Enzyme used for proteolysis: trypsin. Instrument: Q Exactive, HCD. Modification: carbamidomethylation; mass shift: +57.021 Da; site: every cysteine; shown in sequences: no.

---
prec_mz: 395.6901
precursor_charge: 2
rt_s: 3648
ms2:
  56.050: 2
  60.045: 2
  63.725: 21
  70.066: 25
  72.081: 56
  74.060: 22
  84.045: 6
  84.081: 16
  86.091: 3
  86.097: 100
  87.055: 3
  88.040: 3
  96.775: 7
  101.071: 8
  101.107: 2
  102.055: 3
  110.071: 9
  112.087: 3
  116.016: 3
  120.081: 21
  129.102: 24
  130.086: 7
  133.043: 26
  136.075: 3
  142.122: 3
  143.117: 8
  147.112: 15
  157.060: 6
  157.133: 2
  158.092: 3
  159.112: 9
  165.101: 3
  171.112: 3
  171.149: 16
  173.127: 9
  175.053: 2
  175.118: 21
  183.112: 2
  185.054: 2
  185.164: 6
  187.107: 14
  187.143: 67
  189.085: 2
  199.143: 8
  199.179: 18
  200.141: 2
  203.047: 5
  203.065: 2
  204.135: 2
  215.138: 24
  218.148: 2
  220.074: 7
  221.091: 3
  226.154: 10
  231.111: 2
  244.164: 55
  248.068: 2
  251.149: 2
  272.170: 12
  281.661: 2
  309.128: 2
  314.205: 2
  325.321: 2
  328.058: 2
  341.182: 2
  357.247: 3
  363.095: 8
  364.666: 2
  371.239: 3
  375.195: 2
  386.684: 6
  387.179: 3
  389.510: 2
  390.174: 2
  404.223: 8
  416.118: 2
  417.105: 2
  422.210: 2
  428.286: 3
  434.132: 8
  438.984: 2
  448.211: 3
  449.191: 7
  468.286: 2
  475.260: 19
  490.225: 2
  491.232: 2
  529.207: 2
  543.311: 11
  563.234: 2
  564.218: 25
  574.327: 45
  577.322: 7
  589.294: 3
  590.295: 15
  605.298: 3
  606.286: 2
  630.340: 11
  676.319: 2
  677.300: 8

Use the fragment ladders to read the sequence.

Given a precursor m/z of 395.6901 and a charge of 2+, the neutral mass equals 789.366 Da.

y-ion ladder, read starting at the C-terminus, from H2O plus a proton (19.018):
y1 147.112: +128.094 = K
y2 244.164: +97.052 = P
y3 357.247: +113.083 = L/I
y4 428.286: +71.039 = A
y5 543.311: +115.025 = D
y6 630.340: +87.029 = S
Subtract the last y ion from the whole peptide (MH+): 160.03 = C(+57.02)

The b series goes from the N-terminus, and its starting value is a proton (1.007):
b2 248.068: +247.061 = possibly C(+57.02) + S
b3 363.095: +115.027 = D
b4 434.132: +71.037 = A
MH+ - H2O - last b ion: 338.23 = a gap of unknown composition

Peptide: CSDALPK | calculated mass: 789.369 Da. Telling L from I takes more than these masses.

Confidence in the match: near certain
Interpreted peaks: 147.112 = y1 | 244.164 = y2 | 357.247 = y3 | 428.286 = y4 | 543.311 = y5 | 630.340 = y6 | 248.068 = b2 | 363.095 = b3 | 434.132 = b4 | 129.102 = y1-H2O | 130.086 = y1-NH3 | 226.154 = y2-H2O | 416.118 = b4-H2O | 529.207 = b5-H2O | 133.043 = a1 | 220.074 = a2 | 386.684 = p-H2O²⁺ | 387.179 = p-NH3²⁺ | 60.045 = imm S | 70.066 = imm P | 84.081 = imm K-NH3 | 86.097 = imm L/I | 88.040 = imm D | 101.107 = imm K